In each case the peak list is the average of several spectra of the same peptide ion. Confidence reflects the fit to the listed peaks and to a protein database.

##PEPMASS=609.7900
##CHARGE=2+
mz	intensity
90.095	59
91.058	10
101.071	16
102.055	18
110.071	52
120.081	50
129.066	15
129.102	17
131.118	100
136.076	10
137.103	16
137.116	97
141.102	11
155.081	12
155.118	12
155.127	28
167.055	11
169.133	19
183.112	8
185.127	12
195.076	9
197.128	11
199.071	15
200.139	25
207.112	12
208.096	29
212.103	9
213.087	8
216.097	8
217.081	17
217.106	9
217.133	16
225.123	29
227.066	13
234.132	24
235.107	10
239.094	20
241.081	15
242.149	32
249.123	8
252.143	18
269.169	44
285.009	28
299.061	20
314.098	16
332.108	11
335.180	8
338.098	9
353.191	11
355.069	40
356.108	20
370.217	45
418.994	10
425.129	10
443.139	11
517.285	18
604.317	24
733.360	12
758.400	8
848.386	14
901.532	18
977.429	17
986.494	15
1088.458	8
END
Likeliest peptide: LQEDESFTNK[Label:13C(6)15N(2)]
Certainty: secure
Mods: a heavy SILAC label on K10; Elemental formula: C45[13C]6H79N11[15N]2O21; Matched intensity: 37%; Cleavages seen: 8 of 9; Protein match: Cysteine synthase A (cysK, P0ABK5); Residues: 284-293; Residues whose order the peaks leave open: L1-Q2
Interpreted peaks: y1-H2O = 137.116, imm(F) = 120.081, y3 = 370.217, y2 = 269.169, b2 = 242.149, b2-NH3 = 225.123, y1 = 155.127, y5 = 604.317, y4 = 517.285, imm(E) = 102.055, y2-NH3 = 252.143, y8 = 977.429, int DES-H2O = 314.098, imm(Q) = 101.071, y7 = 848.386, y6 = 733.360, int DES = 332.108, y9-NH3 = 1088.458

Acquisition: Sample: Escherichia coli. Fragmented by HCD.